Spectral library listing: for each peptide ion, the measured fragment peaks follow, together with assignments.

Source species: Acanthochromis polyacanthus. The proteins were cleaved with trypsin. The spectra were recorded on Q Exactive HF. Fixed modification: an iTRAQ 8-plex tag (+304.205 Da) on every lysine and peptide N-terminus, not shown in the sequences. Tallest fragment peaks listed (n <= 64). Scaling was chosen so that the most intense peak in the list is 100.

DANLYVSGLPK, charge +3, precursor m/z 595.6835
102.055, 2.5
110.072, 36.6
136.076, 100.0 = imm. Y
139.086, 10.3
141.102, 8.2
143.100, 14.9
145.109, 12.1
147.108, 12.8
149.117, 8.3
157.097, 3.8
158.093, 3.0
161.110, 3.2
175.119, 36.8
201.105, 2.5
201.183, 38.1
203.183, 5.1
205.191, 18.6
215.121, 3.0
219.193, 29.9
221.194, 3.2
223.201, 10.0
226.119, 2.8
231.463, 2.5
267.109, 2.6
274.687, 4.6 = y2²⁺
304.224, 3.7
305.210, 10.6 = tag ion
418.295, 22.6
420.240, 4.9 = b1
451.315, 26.2 = y1
489.327, 4.9
491.272, 9.2 = b2
547.365, 3.7
548.369, 58.6 = y2
576.358, 2.7
605.315, 36.4 = b3
679.405, 12.5
690.397, 7.0
701.319, 4.0
718.400, 42.3 = b4
723.424, 2.7
772.360, 13.7
792.487, 8.4
805.505, 3.4 = y5
881.468, 23.1 = b5
883.452, 3.1
885.448, 26.5
887.448, 4.3
971.465, 3.3
1045.545, 3.5
1047.549, 3.9
1049.570, 4.0 = b7-H2O
1124.586, 4.1 = b8
Reliability: 99%